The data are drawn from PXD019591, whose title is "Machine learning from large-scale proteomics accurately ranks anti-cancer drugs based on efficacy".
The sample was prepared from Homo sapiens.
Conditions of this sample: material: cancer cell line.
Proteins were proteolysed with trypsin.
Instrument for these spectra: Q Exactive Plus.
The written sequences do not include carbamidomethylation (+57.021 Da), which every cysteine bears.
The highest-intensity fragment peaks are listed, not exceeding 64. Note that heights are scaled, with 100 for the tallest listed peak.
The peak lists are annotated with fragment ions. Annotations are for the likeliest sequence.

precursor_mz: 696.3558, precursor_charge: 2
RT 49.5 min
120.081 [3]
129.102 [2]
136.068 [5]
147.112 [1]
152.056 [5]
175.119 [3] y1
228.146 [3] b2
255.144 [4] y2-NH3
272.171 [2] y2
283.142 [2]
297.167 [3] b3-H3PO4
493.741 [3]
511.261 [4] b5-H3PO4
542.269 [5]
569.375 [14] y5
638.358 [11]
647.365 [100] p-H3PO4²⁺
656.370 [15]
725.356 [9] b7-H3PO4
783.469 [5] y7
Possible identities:
1. RAS[+79.9663]VDVDLLAPR	very high, 99%
Modifications: phosphorylation on S3; Chemical formula: C56H99N18O21P; Calculated monoisotopic mass: 1390.6970 Da; Precursor mass error: +0.0 ppm; Explained intensity: 74%; Cleavages seen: 5 of 11; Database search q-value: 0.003; Protein match: Phospholipid phosphatase-related protein type 3 (PLPPR3, Q6T4P5); Location: 351-362; Taxon: Homo sapiens; Measured neutral mass: 1390.697 Da; Order not fixed by the main ion series: R1-A2, S3-D5, V6-D7, L8-A10